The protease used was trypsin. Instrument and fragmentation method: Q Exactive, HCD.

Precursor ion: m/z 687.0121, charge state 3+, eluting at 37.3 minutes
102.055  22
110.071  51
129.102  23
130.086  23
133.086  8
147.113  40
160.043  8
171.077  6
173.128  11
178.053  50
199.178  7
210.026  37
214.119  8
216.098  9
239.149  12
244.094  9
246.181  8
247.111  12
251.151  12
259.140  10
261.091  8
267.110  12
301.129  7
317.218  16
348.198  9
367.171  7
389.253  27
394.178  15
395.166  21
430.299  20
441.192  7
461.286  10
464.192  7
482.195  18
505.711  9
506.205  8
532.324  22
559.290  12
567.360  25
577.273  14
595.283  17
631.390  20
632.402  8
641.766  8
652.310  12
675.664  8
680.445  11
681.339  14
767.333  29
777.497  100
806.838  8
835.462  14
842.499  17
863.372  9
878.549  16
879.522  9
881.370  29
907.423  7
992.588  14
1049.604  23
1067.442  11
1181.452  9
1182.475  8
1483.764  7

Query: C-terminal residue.
Lysine (K)

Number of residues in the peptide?
20 amino acid residues.

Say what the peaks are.
102.055 → imm E
110.071 → imm H
129.102 → y(1)-H2O+
130.086 → y(1)-NH3+
147.113 → y(1)+
216.098 → int. NT
244.094 → int. NE
246.181 → y(2)+
251.151 → int. LH
267.110 → int. EH
317.218 → y(3)+
367.171 → a(4)+
389.253 → y(7)++
395.166 → b(4)+
430.299 → y(4)+
441.192 → b(9)++
461.286 → int. PLHL
464.192 → b(5)-H2O+
482.195 → b(5)+
505.711 → b(10)++
532.324 → int. PLHLA
567.360 → y(5)+
577.273 → b(6)-H2O+
595.283 → b(6)+
631.390 → int. PLHLAV
641.766 → b(13)++
652.310 → b(7)+
680.445 → y(6)+
681.339 → precursor-NH3+++
767.333 → b(8)+
777.497 → y(7)+
806.838 → b(16)-NH3++
863.372 → b(9)-H2O+
878.549 → y(8)+
881.370 → b(9)+
907.423 → b(18)++
992.588 → y(9)+
1049.604 → y(10)+
1067.442 → b(11)+

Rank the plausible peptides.
GAEHSIGDNEGNTPLHLAVK (99%)

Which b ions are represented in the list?
b4, b5, b6, b7, b8, b9, b10, b11, b13 and b18.

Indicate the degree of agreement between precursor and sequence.
That is an error of +0.7 ppm, since the calculated m/z is 687.0116.